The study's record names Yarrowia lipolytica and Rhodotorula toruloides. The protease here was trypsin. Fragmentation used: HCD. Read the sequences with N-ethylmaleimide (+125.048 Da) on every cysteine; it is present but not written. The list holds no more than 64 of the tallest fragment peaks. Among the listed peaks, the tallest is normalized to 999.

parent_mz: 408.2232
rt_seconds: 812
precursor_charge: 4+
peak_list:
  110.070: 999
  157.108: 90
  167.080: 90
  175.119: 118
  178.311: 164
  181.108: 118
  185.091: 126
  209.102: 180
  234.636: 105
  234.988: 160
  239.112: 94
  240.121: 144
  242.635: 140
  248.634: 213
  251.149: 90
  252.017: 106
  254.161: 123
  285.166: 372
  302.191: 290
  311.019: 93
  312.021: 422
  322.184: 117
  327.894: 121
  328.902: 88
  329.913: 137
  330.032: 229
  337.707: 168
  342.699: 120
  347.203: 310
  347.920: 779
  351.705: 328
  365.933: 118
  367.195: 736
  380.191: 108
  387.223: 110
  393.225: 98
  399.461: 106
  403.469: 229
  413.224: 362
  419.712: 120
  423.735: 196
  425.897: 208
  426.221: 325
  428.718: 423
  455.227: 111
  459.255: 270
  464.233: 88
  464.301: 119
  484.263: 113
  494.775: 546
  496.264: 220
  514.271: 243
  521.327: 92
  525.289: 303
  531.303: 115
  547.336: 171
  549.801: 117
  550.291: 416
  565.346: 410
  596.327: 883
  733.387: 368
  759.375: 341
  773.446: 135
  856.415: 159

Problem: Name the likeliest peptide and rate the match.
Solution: RQQTQAALHAVHNR
Match confidence: 99%
Other possibilities: none

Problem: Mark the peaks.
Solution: 175.119 is y1, 426.221 is y3, 525.289 is y4, 596.327 is y5, 733.387 is y6, 367.195 is y6++, 423.735 is y7++, 459.255 is y8++, 494.775 is y9++, 285.166 is b2, 413.224 is b3, 514.271 is b4, 157.108 is y1-H2O, 550.291 is y10-NH3++, 496.264 is b4-H2O, 248.634 is b4-H2O++, 181.108 is internal-HA-CO, 209.102 is internal-HA, 251.149 is internal-LH, 322.184 is internal-ALH, 393.225 is internal-AALH, 110.070 is H immonium

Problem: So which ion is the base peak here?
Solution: m/z 110.070 represents H immonium, namely the immonium ion of histidine.

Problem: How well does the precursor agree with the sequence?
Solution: With a calculated m/z of 408.2225, the error comes to +1.8 ppm.

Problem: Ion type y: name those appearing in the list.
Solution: y1, y3, y4, y5, y6, y7, y8 and y9.